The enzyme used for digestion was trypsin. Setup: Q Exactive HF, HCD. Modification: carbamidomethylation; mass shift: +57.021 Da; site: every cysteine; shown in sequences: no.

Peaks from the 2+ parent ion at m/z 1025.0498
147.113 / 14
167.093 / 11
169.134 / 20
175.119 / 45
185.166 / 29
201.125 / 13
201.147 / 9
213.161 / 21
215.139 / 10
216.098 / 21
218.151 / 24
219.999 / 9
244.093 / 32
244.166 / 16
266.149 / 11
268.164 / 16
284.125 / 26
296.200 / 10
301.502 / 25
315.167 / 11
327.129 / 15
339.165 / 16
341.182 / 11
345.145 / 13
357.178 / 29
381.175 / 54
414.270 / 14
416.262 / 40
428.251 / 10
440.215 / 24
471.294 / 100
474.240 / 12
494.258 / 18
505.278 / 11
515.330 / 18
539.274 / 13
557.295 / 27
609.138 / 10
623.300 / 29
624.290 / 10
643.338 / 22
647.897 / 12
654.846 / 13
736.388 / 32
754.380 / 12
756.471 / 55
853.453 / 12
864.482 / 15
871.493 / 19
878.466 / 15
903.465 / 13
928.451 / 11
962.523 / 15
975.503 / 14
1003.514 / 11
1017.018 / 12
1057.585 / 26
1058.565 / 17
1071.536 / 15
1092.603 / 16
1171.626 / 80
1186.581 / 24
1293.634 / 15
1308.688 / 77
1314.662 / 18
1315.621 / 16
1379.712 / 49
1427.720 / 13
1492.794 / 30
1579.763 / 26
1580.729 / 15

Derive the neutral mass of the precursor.
2048.085 Da, where the mass equals 2 times (m/z − 1.00728).

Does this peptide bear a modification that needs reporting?
No modifications to list.

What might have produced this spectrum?
VIDQTLAHNWDQLVGLAR, 0.99

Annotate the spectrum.
175.119 y1, 416.262 y4, 515.330 y5, 756.471 y7, 871.493 y8, 1057.585 y9, 1171.626 y10, 1308.688 y11, 654.846 y11 2+, 1379.712 y12, 1492.794 y13, 975.503 y17 2+, 213.161 b2, 557.295 b5, 878.466 b8, 1293.634 b11, 539.274 b5-H2O, 185.166 a2, 357.178 IDQ internal

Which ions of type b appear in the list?
b2, b5, b8 and b11.

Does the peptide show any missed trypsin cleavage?
No site was missed.

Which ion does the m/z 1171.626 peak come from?
m/z 1171.626 is due to y10, that is, the last 10 residues (NWDQLVGLAR), charge 1+.